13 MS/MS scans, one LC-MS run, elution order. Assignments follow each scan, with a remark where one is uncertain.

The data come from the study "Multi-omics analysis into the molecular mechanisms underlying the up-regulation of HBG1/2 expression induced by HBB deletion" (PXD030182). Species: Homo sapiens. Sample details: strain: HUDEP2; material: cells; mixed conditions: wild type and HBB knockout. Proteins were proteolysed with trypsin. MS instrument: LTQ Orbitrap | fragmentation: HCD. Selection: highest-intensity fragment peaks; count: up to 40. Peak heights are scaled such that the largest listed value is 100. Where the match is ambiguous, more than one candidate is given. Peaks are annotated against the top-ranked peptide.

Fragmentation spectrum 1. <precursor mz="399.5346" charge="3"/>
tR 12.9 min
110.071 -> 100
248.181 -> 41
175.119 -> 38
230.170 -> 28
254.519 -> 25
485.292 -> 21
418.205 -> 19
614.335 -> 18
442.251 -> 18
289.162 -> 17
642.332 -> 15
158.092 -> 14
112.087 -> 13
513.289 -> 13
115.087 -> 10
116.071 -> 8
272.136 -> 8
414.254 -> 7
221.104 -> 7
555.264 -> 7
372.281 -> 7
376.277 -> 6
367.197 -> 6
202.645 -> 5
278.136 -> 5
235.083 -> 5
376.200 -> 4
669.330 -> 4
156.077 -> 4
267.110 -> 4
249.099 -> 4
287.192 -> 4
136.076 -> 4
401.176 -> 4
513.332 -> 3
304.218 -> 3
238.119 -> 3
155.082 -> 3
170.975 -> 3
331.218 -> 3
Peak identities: 175.119 [y1 +R]; 289.162 [y2 +N]; 418.205 [y3 +E]; 555.264 [y4 +H]; 278.136 [y4^2+]; 442.251 [b2 +[+229.1629]-ET[-18.0106]]; 513.289 [b3 +A]; 642.332 [b4 +E]; 158.092 [y1-NH3]; 272.136 [y2-NH3]; 401.176 [y3-NH3]; 331.218 [a1]; 414.254 [a2]; 485.292 [a3]; 614.335 [a4]; 155.082 [int. T[-18.0106]A]; 249.099 [int. EH-H2O]; 267.110 [int. EH]; 110.071 [imm. H]; 112.087 [imm. R-NH3]; 230.170 [cleaved tag]
Matches:
- [+229.1629]-ET[-18.0106]AEHENR (60%)
- [+229.1629]-E[-18.0106]TAEHENR (15%)
- [+229.1629]-ETAE[-18.0106]HENR (10%)

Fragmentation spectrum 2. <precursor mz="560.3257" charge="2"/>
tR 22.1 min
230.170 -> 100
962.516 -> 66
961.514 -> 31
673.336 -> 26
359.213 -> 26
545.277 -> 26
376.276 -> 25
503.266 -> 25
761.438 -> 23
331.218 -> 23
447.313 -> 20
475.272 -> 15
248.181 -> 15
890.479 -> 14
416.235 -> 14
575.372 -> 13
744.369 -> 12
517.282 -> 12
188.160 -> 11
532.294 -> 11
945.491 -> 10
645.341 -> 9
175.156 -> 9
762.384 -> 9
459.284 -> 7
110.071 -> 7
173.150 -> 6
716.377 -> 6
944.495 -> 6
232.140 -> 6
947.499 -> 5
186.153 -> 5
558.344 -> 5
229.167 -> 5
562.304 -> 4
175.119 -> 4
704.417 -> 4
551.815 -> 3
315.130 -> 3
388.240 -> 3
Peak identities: 376.276 [y1 +K[+229.1629]]; 447.313 [y2 +A]; 704.417 [y5 +ST[-18.0106]S]; 761.438 [y6 +G]; 359.213 [b1 +[+229.1629]-E]; 416.235 [b2 +G]; 503.266 [b3 +S]; 673.336 [b5 +T[-18.0106]S]; 744.369 [b6 +A]; 331.218 [a1]; 388.240 [a2]; 475.272 [a3]; 645.341 [a5]; 716.377 [a6]; 551.815 [prec-NH3^2+]; 315.130 [int. GST[-18.0106]S]; 230.170 [cleaved tag]
Matches:
- [+229.1629]-EGST[-18.0106]SAK[+229.1629] (50%)
- [+229.1629]-EGSTS[-18.0106]AK[+229.1629] (35%)
- anything else (15%)

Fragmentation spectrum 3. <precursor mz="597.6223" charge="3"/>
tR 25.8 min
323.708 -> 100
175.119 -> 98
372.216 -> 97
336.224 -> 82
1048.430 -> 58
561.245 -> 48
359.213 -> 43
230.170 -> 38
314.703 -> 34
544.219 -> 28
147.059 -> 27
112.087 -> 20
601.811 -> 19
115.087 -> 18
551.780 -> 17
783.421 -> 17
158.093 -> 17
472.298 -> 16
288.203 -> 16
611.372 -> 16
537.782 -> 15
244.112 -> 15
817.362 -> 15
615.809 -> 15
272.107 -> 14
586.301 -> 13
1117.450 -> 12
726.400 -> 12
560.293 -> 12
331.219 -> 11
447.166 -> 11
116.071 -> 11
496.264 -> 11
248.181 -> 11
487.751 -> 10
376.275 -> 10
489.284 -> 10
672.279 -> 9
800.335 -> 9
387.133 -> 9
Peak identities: 175.119 [y1 +R]; 561.245 [y4 +PC[+71.0371]D]; 817.362 [y6 +QQ]; 1048.430 [y8 +GC[+71.0371]]; 359.213 [b1 +[+229.1629]-E]; 472.298 [b2 +I]; 314.703 [b3^2+ +R]; 372.216 [b4^2+ +N[+0.9840]]; 487.751 [b6^2+ +GC[+71.0371]]; 551.780 [b7^2+ +Q]; 615.809 [b8^2+ +Q]; 158.093 [y1-NH3]; 447.166 [y3-NH3]; 544.219 [y4-NH3]; 672.279 [y5-NH3]; 800.335 [y6-NH3]; 611.372 [b3-NH3]; 726.400 [b4-NH3]; 783.421 [b5-NH3]; 331.219 [a1]; 244.112 [int. PC[+71.0371]-CO]; 272.107 [int. PC[+71.0371]]; 387.133 [int. PC[+71.0371]D]; 112.087 [imm. R-NH3]; 230.170 [cleaved tag]
Matches:
- [+229.1629]-EIRN[+0.9840]GC[+71.0371]QQPC[+71.0371]DR (90%)

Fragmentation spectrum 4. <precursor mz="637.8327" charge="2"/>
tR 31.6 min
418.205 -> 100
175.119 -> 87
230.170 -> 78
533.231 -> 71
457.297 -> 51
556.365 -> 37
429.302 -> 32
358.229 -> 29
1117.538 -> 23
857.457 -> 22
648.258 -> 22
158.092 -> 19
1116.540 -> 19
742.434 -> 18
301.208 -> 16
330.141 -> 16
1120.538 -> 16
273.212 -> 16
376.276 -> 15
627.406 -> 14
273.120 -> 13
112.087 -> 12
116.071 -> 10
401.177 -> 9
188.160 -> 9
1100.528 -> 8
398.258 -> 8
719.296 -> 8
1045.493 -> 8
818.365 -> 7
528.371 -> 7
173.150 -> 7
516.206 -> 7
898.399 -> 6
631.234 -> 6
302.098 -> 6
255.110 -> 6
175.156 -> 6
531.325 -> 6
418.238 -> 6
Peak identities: 175.119 [y1 +R]; 418.205 [y4 +AGD]; 533.231 [y5 +D]; 648.258 [y6 +N[+0.9840]]; 719.296 [y7 +A]; 818.365 [y8 +V]; 301.208 [b1 +[+229.1629]-A]; 358.229 [b2 +G]; 457.297 [b3 +V]; 556.365 [b4 +V]; 627.406 [b5 +A]; 742.434 [b6 +N[+0.9840]]; 857.457 [b7 +D]; 158.092 [y1-NH3]; 273.120 [y2-NH3]; 330.141 [y3-NH3]; 401.177 [y4-NH3]; 516.206 [y5-NH3]; 631.234 [y6-NH3]; 273.212 [a1]; 429.302 [a3]; 528.371 [a4]; 302.098 [int. AN[+0.9840]D]; 112.087 [imm. R-NH3]; 230.170 [cleaved tag]
Matches:
- [+229.1629]-AGVVAN[+0.9840]DAGDR (99%)
Precursor mass error: +3.4 ppm
Intensity explained: 82%
Stretches of unproven order: A8-D10

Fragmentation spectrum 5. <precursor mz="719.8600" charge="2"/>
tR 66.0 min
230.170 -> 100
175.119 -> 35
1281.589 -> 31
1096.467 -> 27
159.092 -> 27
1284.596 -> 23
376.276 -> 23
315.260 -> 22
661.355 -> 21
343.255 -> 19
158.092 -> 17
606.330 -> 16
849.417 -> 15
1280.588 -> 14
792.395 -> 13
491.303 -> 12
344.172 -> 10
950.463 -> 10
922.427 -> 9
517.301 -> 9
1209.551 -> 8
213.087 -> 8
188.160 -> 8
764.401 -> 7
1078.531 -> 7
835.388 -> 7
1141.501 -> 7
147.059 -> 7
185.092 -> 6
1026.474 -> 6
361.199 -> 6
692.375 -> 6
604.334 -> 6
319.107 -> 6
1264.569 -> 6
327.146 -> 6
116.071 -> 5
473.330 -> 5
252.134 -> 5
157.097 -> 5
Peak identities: 175.119 [y1 +R]; 361.199 [y2 +W]; 835.388 [y7]; 922.427 [y8 +S]; 1096.467 [y9 +C[+71.0371]]; 343.255 [b1 +[+229.1629]-I]; 517.301 [b2 +C[+71.0371]]; 604.334 [b3 +S]; 661.355 [b4 +G]; 792.395 [b5 +M]; 849.417 [b6 +G]; 950.463 [b7 +T]; 1078.531 [b8 +Q]; 158.092 [y1-NH3]; 344.172 [y2-NH3]; 315.260 [a1]; 764.401 [a5]; 319.107 [int. C[+71.0371]SG]; 159.092 [imm. W]; 230.170 [cleaved tag]
Matches:
- [+229.1629]-IC[+71.0371]SGMGTQWR (90%)

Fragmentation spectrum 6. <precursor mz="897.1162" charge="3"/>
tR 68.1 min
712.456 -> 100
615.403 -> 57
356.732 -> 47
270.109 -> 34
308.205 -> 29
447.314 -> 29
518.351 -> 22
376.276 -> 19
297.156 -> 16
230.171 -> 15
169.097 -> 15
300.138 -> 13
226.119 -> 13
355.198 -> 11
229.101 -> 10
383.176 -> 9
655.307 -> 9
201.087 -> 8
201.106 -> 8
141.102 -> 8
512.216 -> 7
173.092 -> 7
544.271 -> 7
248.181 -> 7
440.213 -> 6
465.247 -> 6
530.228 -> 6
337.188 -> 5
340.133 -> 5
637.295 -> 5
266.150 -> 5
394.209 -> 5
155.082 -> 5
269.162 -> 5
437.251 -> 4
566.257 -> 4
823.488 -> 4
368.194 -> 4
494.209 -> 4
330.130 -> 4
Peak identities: 376.276 [y1 +K[+229.1629]]; 447.314 [y2 +A]; 518.351 [y3 +A]; 615.403 [y4 +P]; 308.205 [y4^2+]; 712.456 [y5 +P]; 356.732 [y5^2+]; 201.087 [b2 +AE]; 330.130 [b3 +E]; 823.488 [y6-NH3]; 173.092 [a2]; 141.102 [int. PA-CO]; 155.082 [int. PG]; 169.097 [int. PA]; 201.106 [int. PM-CO]; 226.119 [int. QP]; 229.101 [int. PM]; 266.150 [int. PAP]; 270.109 [int. PGD]; 297.156 [int. APAG]; 300.138 [int. PMA]; 337.188 [int. PAPA]; 394.209 [int. QPPA]; 440.213 [int. PGDLG]; 465.247 [int. PAPAGA]; 530.228 [int. PMATE]; 230.171 [cleaved tag]
Matches:
- AEEPMATEPAPAGAPGDLGSQPPAAK[+229.1629] (90%)
Precursor mass error: -0.0 ppm
Intensity explained: 86%
Stretches of unproven order: A1-E2, P4-Q21

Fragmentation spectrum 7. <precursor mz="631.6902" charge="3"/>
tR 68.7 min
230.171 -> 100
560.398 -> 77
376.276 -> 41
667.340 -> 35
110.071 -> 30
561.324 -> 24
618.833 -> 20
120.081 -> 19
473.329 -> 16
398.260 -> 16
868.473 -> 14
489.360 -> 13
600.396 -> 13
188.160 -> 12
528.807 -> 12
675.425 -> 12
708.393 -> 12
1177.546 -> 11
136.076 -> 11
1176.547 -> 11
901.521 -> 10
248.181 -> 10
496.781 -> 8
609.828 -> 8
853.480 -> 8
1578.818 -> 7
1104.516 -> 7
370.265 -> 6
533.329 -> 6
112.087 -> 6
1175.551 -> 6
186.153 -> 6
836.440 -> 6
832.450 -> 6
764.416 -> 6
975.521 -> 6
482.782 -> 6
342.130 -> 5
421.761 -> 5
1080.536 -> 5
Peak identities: 376.276 [y1 +K[+229.1629]]; 489.360 [y2 +L]; 560.398 [y3 +A]; 675.425 [y4 +N[+0.9840]]; 901.521 [y6 +PE]; 398.260 [b2 +[+229.1629]-PA]; 561.324 [b3 +Y]; 708.393 [b4 +F]; 496.781 [b6^2+ +QR]; 609.828 [b8^2+ +PE]; 667.340 [b9^2+ +N[+0.9840]]; 975.521 [b6-NH3]; 370.265 [a2]; 533.329 [a3]; 342.130 [int. PEN[+0.9840]]; 112.087 [imm. R-NH3]; 120.081 [imm. F]; 136.076 [imm. Y]; 230.171 [cleaved tag]
Matches:
- [+229.1629]-PAYFQRPEN[+0.9840]ALK[+229.1629] (90%)
Precursor mass error: -3.9 ppm
Intensity explained: 66%
Stretches of unproven order: P1-A2, Q5-R6, P7-E8

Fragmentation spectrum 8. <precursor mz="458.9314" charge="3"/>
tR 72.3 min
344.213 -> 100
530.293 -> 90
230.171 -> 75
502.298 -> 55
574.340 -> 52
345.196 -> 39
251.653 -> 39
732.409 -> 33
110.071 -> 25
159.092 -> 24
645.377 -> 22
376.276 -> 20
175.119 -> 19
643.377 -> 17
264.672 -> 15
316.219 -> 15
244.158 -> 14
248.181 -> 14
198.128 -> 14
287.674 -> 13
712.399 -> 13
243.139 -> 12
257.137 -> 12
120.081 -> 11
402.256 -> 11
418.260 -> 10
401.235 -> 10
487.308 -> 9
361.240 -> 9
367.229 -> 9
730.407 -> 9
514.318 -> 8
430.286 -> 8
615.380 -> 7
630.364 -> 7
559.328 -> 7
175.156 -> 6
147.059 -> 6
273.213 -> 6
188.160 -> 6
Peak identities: 376.276 [y1 +K[+229.1629]]; 574.340 [y3 +DT[-18.0106]]; 287.674 [y3^2+]; 645.377 [y4 +A]; 732.409 [y5 +S]; 344.213 [b1 +[+229.1629]-N]; 530.293 [b2 +W]; 643.377 [b3 +L]; 730.407 [b4 +S]; 712.399 [b4-H2O]; 316.219 [a1]; 502.298 [a2]; 615.380 [a3]; 159.092 [imm. W]; 230.171 [cleaved tag]
Matches:
- [+229.1629]-NWLSADT[-18.0106]K[+229.1629] (50%)
- [+229.1629]-NWLSAD[-18.0106]TK[+229.1629] (35%)

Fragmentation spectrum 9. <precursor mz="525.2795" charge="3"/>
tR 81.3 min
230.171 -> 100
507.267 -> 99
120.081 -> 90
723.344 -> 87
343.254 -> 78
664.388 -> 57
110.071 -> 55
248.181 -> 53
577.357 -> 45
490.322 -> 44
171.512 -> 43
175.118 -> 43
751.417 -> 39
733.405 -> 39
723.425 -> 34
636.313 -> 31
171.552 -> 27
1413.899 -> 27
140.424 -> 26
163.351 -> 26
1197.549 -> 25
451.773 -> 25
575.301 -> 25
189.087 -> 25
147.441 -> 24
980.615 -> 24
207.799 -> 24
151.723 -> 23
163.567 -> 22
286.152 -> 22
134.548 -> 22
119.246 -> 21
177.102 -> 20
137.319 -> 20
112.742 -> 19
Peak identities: 175.118 [y1 +R]; 507.267 [y4 +GFQ]; 636.313 [y5 +E]; 723.344 [y6 +S]; 343.254 [b1 +[+229.1629]-L]; 490.322 [b2 +F]; 577.357 [b3 +S]; 664.388 [b4 +S]; 751.417 [b5 +S]; 286.152 [y2-NH3]; 733.405 [b5-H2O]; 723.425 [a5]; 120.081 [imm. F]; 230.171 [cleaved tag]
Matches:
- [+229.1629]-LFSSSVSEGFQR picked at isotope +1 (99%)
Intensity explained: 58%
Stretches of unproven order: G9-Q11

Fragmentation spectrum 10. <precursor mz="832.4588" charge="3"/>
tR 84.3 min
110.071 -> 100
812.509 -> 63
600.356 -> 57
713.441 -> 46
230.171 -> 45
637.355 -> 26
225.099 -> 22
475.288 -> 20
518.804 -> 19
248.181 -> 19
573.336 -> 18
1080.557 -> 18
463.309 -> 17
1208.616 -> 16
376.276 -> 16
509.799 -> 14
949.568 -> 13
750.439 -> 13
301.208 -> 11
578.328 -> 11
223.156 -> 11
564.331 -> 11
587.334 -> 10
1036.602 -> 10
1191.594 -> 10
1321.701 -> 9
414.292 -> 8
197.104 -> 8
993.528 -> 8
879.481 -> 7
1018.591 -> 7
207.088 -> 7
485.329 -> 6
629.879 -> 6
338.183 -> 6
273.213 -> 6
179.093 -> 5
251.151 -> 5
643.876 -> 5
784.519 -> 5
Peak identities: 376.276 [y1 +K[+229.1629]]; 463.309 [y2 +S]; 637.355 [y3 +C[+71.0371]]; 750.439 [y4 +L]; 879.481 [y5 +E]; 993.528 [y6 +N]; 1080.557 [y7 +S]; 1208.616 [y8 +Q]; 1321.701 [y9 +I]; 301.208 [b1 +[+229.1629]-A]; 414.292 [b2 +L]; 485.329 [b3 +A]; 600.356 [b4 +D]; 713.441 [b5 +L]; 812.509 [b6 +V]; 949.568 [b7 +H]; 475.288 [b7^2+]; 1036.602 [b8 +S]; 518.804 [b8^2+]; 587.334 [b9^2+ +H]; 643.876 [b10^2+ +I]; 223.156 [y2-H2O^2+]; 1191.594 [y8-NH3]; 1018.591 [b8-H2O]; 509.799 [b8-H2O^2+]; 578.328 [b9-H2O^2+]; 273.213 [a1]; 784.519 [a6]; 197.104 [int. HS-CO]; 207.088 [int. HS-H2O]; 225.099 [int. HS]; 251.151 [int. HI]; 338.183 [int. SHI]; 110.071 [imm. H]; 230.171 [cleaved tag]
Matches:
- [+229.1629]-ALADLVHSHIQSNELC[+71.0371]SK[+229.1629] picked at isotope +1 (90%)

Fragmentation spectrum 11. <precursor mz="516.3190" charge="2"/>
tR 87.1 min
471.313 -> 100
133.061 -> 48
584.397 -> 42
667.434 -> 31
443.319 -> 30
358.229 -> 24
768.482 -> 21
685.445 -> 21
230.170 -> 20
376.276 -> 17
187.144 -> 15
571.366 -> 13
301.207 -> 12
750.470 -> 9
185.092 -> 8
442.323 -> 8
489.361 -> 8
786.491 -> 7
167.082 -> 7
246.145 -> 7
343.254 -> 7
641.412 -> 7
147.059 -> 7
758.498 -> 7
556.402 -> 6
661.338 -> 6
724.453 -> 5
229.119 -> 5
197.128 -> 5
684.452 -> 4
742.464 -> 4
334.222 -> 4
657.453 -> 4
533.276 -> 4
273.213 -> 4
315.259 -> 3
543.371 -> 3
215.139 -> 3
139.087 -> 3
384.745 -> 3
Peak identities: 133.061 [y1 +N]; 246.145 [y2 +L]; 301.207 [b1 +[+229.1629]-A]; 358.229 [b2 +G]; 471.313 [b3 +I]; 584.397 [b4 +L]; 685.445 [b5 +T]; 786.491 [b6 +T]; 229.119 [y2-NH3]; 667.434 [b5-H2O]; 768.482 [b6-H2O]; 273.213 [a1]; 443.319 [a3]; 556.402 [a4]; 657.453 [a5]; 758.498 [a6]; 187.144 [int. LT-CO]; 197.128 [int. LT-H2O]; 215.139 [int. LT]; 230.170 [cleaved tag]
Matches:
- [+229.1629]-AGILTTLN (99%)
Precursor mass error: +0.9 ppm
Intensity explained: 76%
Stretches of unproven order: none

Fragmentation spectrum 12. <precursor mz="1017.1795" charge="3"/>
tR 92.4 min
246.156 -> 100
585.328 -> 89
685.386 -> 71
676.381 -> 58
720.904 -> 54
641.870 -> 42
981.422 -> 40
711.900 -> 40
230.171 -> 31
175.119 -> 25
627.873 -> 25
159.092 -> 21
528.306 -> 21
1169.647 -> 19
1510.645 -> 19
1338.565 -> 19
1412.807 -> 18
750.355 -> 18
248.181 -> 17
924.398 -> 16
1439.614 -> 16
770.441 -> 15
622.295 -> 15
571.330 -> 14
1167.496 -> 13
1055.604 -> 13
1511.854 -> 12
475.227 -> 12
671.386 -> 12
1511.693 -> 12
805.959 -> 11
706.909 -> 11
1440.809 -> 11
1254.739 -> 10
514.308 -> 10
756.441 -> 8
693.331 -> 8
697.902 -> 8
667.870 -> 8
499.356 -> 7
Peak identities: 175.119 [y1 +R]; 246.156 [y2 +A]; 475.227 [y5 +GGD]; 622.295 [y6 +F]; 693.331 [y7 +A]; 750.355 [y8 +G]; 924.398 [y9 +C[+71.0371]]; 981.422 [y10 +G]; 1167.496 [y11 +W]; 1338.565 [y13 +GN]; 1439.614 [y14 +T]; 1510.645 [y15 +A]; 499.356 [b2 +[+229.1629]-LR]; 1055.604 [b8]; 528.306 [b8^2+]; 1169.647 [b9 +N]; 585.328 [b9^2+]; 641.870 [b10^2+ +L]; 685.386 [b11^2+ +S]; 1440.809 [b12 +A]; 720.904 [b12^2+]; 770.441 [b13^2+ +V]; 805.959 [b14^2+ +A]; 676.381 [b11-H2O^2+]; 711.900 [b12-H2O^2+]; 1412.807 [a12]; 159.092 [imm. W]; 230.171 [cleaved tag]
Matches:
- [+229.1629]-LRPGVSSENLSAVATGNWGC[+71.0371]GAFGGDAR (90%)

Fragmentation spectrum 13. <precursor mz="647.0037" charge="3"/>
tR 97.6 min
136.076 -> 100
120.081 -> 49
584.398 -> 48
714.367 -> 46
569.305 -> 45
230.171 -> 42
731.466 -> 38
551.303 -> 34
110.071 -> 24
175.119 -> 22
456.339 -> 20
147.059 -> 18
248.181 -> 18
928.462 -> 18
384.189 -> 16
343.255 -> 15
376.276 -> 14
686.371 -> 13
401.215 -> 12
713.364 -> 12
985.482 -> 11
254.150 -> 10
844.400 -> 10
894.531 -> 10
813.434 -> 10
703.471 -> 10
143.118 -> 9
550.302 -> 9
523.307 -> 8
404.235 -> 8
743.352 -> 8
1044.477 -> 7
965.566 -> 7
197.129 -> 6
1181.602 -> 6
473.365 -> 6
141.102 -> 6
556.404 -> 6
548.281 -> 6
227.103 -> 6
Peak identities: 175.119 [y1 +R]; 401.215 [y3 +PE]; 569.305 [y5 +PA]; 743.352 [y6 +C[+71.0371]]; 844.400 [y7 +T]; 1044.477 [y9 +AE]; 343.255 [b1 +[+229.1629]-L]; 456.339 [b2 +L]; 584.398 [b3 +Q]; 731.466 [b4 +F]; 894.531 [b5 +Y]; 965.566 [b6 +A]; 384.189 [y3-NH3]; 556.404 [a3]; 703.471 [a4]; 227.103 [int. PE]; 120.081 [imm. F]; 136.076 [imm. Y]; 230.171 [cleaved tag]
Matches:
- [+229.1629]-LLQFYAETC[+71.0371]PAPER picked at isotope +1 (90%)